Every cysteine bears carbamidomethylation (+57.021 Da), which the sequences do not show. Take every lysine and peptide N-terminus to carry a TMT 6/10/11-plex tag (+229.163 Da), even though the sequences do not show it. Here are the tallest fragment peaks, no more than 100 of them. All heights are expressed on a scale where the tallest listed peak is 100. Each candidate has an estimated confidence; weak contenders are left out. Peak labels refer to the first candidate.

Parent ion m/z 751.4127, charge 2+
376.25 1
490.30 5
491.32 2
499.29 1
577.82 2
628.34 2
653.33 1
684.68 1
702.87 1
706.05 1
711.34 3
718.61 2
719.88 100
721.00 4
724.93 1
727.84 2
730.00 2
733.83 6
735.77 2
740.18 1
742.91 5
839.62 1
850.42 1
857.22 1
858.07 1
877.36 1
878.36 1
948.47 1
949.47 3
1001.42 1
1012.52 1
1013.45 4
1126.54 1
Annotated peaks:
ion	m/z
y(2)	490.30
b(6)	1012.52
y(2) iso1	491.32
Peptide call: M[+15.9949]YLMLDNK, 85%; MYLM[+15.9949]LDNK, 5%
Intensity explained: 6% | Bond coverage: 1 of 7 | Organism: Homo sapiens | Neutral mass: 1500.811 Da | Residues the ladder does not order: M1-D6, N7-K8

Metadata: Organism: Homo sapiens. Experimental condition: run type: fraction series; strain: Jurkat; material: cells; health: T-cell acute lymphoblastic leukemia cell line; time: 4 hours; tmt channels: vehicle (DMSO) x3, ALV1 1 µM, ALV2 1 µM; fraction: 1. The digest was prepared with trypsin. Spectra were acquired by CID fragmentation; the instrument was Orbitrap Fusion Lumos. Low-resolution MS/MS; allow 0.5 m/z on fragment masses.